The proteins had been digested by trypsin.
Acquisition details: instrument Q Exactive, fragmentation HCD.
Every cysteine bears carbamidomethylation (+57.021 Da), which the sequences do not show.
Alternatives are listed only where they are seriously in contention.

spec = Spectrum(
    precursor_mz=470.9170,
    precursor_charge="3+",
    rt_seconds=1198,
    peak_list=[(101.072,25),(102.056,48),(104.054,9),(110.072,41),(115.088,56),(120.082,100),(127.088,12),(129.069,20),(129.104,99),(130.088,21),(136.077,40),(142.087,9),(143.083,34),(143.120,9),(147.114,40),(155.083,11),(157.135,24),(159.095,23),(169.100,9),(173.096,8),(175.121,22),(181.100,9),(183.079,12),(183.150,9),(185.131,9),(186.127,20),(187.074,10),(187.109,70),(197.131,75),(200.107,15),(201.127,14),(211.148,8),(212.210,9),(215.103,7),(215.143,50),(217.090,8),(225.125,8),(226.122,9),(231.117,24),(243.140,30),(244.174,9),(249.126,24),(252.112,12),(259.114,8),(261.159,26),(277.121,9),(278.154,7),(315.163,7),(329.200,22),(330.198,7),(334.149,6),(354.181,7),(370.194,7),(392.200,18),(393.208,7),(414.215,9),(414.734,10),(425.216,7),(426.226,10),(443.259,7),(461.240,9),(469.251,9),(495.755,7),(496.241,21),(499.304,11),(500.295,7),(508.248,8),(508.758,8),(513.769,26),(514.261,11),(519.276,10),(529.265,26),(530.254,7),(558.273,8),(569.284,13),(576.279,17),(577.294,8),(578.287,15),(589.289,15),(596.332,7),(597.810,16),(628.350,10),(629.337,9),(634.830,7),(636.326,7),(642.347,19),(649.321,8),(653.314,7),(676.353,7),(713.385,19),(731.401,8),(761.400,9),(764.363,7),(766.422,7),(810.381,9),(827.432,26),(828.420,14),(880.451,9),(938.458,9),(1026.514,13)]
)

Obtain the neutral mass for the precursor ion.
The neutral mass is 1409.729 Da, from (m/z − 1.00728) × 3.

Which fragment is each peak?
101.072 immonium Q, 102.056 immonium E, 104.054 immonium M, 110.072 immonium H, 115.088 a(2), 129.104 y(1)-H2O, 130.088 y(1)-NH3, 143.083 b(2), 147.114 y(1), 278.154 y(2), 392.200 y(3), 414.215 y(7)++, 496.241 LHNM internal, 513.769 y(9)++, 529.265 y(4), 569.284 y(10)-H2O++, 578.287 y(10)++, 634.830 y(11)++, 642.347 y(5), 713.385 y(6), 827.432 y(7), 938.458 y(8)-NH3, 1026.514 y(9)

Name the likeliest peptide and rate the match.
1. AALEAQNALHNMK	0.99

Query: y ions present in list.
y1, y2, y3, y4, y5, y6, y7, y9, y10 and y11.